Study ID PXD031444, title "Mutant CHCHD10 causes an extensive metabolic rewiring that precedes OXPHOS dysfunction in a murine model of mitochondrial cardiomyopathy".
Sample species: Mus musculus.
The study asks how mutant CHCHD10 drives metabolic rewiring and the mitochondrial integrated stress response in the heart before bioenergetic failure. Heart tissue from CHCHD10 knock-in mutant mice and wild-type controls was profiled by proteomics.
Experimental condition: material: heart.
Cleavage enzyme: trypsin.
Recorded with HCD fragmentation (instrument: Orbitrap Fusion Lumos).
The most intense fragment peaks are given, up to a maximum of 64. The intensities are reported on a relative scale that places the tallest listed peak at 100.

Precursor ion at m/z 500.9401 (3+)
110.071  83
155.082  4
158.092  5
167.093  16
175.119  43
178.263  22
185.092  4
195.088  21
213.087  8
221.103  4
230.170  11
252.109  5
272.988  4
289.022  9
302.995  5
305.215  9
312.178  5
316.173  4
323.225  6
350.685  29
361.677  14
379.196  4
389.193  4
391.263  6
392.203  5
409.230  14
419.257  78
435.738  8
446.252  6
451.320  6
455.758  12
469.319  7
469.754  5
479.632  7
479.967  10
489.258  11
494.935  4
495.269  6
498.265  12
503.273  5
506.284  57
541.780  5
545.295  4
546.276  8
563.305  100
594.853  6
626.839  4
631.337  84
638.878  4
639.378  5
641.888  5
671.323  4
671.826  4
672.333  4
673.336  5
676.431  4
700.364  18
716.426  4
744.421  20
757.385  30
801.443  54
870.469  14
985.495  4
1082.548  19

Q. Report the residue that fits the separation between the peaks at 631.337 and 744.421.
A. The peaks are 113.084 apart, matching leucine or isoleucine (L/I) with residue mass 113.084.

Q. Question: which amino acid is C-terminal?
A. Arginine, written R.

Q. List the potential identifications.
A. [+304.2071]-NPDLGHGPPHR (confident, 99%)

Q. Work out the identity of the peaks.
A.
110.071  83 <imm H>
155.082  4 <int(GP)>
158.092  5 <y(1)-NH3>
167.093  16 <int(GH-CO)>
175.119  43 <y(1)>
178.263  22 <?>
185.092  4 <int(PD-CO)>
195.088  21 <int(GH)>
213.087  8 <int(PD)>
221.103  4 <?>
230.170  11 <?>
252.109  5 <int(GHG)>
272.988  4 <?>
289.022  9 <?>
302.995  5 <?>
305.215  9 <intact tag>
312.178  5 <y(2)>
316.173  4 <?>
323.225  6 <?>
350.685  29 <y(6)++>
361.677  14 <?>
379.196  4 <y(7)++>
389.193  4 <int(HGPP)>
391.263  6 <a(1)>
392.203  5 <y(3)-NH3>
409.230  14 <y(3)>
419.257  78 <b(1)>
435.738  8 <y(8)++>
446.252  6 <?>
451.320  6 <?>
455.758  12 <?>
469.319  7 <?>
469.754  5 <b(6)++>
479.632  7 <?>
479.967  10 <?>
489.258  11 <y(4)-NH3>
494.935  4 <precursor-H2O+++>
495.269  6 <precursor-H2O+++ iso1>
498.265  12 <b(7)++>
503.273  5 <?>
506.284  57 <y(4)>
541.780  5 <y(10)++>
545.295  4 <?>
546.276  8 <y(5)-NH3>
563.305  100 <y(5)>
594.853  6 <?>
626.839  4 <?>
631.337  84 <b(3)>
638.878  4 <?>
639.378  5 <?>
641.888  5 <?>
671.323  4 <?>
671.826  4 <?>
672.333  4 <?>
673.336  5 <?>
676.431  4 <?>
700.364  18 <y(6)>
716.426  4 <a(4)>
744.421  20 <b(4)>
757.385  30 <y(7)>
801.443  54 <b(5)>
870.469  14 <y(8)>
985.495  4 <y(9)>
1082.548  19 <y(10)>